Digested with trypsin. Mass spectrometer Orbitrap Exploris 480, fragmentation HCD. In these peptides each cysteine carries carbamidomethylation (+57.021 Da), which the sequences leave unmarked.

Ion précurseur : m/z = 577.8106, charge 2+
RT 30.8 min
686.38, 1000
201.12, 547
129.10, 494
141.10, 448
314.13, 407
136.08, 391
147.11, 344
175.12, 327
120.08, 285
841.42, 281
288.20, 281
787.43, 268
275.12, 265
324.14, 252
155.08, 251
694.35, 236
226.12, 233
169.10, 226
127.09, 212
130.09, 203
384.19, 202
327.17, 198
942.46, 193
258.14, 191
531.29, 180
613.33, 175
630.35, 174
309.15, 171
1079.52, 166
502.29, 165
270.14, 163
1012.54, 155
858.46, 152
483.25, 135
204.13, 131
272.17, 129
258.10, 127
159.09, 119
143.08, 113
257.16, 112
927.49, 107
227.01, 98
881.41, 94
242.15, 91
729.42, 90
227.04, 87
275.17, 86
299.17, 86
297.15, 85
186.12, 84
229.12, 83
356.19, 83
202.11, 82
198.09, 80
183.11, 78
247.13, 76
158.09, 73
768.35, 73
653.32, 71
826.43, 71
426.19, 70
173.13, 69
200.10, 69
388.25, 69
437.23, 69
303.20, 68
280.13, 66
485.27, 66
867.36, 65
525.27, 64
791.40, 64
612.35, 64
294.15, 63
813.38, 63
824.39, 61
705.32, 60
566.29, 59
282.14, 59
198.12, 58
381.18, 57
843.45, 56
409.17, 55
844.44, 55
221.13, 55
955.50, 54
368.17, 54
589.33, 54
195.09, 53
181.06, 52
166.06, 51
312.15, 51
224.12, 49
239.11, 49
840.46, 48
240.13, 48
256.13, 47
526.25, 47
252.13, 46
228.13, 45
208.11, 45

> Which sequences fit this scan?
(+43.01)-VGPATPSAQVGK
Reliability: fairly high, 90%
Close rivals: none close

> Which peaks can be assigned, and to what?
y7 at 686.38 | y1-H2O at 129.10 | y1 at 147.11 | y8 at 787.43 | internal GPA at 226.12 | y1-NH3 at 130.09 | internal PSAQ at 384.19 | internal GPAT at 327.17 | y5 at 502.29 | internal PAT at 270.14 | y11 at 1012.54 | y9 at 858.46 | internal PSAQV at 483.25 | y2 at 204.13 | b1 at 143.08 | internal AQV at 299.17 | b3 at 297.15 | y2-H2O at 186.12 | internal AQVG at 356.19 | b7 at 653.32 | b2 at 200.10 | y3 at 303.20 | y5-NH3 at 485.27 | internal PATPSA at 525.27 | b6 at 566.29 | y6 at 589.33 | y9-H2O at 840.46 | internal PSA at 256.13 | internal PAT-H2O at 252.13